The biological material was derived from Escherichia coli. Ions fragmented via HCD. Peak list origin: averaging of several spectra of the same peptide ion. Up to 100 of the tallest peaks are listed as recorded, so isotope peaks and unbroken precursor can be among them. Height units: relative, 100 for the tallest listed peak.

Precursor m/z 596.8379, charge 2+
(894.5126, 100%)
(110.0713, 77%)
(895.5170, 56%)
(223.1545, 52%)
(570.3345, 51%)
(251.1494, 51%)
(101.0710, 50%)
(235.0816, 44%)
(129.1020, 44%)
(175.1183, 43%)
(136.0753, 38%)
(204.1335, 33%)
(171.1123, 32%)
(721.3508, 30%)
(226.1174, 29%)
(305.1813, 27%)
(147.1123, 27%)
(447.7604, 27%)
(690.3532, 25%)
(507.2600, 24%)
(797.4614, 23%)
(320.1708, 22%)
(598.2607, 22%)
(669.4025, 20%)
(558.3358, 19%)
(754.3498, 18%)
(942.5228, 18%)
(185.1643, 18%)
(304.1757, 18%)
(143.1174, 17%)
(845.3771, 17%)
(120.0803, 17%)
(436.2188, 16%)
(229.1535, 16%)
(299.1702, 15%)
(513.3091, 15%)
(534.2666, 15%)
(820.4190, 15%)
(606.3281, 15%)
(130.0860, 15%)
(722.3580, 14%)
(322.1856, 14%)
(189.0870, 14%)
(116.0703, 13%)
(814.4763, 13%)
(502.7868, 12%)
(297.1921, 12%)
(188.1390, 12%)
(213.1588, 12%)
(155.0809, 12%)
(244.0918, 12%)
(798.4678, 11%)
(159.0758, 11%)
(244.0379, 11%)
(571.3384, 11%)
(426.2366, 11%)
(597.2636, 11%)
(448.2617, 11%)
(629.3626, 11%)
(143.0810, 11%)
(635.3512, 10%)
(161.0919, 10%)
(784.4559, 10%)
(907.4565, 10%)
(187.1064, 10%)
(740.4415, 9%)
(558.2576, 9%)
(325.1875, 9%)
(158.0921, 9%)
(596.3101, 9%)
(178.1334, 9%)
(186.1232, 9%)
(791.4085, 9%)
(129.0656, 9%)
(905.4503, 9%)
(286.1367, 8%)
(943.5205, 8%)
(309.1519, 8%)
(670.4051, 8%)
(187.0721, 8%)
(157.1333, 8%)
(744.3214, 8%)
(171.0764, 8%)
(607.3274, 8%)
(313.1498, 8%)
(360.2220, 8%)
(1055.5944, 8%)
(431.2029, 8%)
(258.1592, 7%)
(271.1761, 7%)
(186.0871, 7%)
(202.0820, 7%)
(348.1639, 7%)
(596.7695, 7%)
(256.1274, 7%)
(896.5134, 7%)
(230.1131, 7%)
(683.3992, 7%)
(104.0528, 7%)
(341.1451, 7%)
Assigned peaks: 110.0713 = imm(H) | 129.1020 = y1-H2O | 130.0860 = y1-NH3 | 147.1123 = y1 | 186.1232 = y2-H2O | 187.1064 = y2-NH3 | 204.1335 = y2 | 223.1545 = a2 | 251.1494 = b2 | 256.1274 = internal PTG | 304.1757 = b3-H2O | 322.1856 = b3 | 360.2220 = y4 | 629.3626 = y7 | 635.3512 = b6 | 942.5228 = y10 | 943.5205 = y10+i | 1055.5944 = y11
Proposed sequence: HLAIEAPTGVGK
Conf.: very high
Molecular formula: C53H89N15O16
Intensity explained: 24%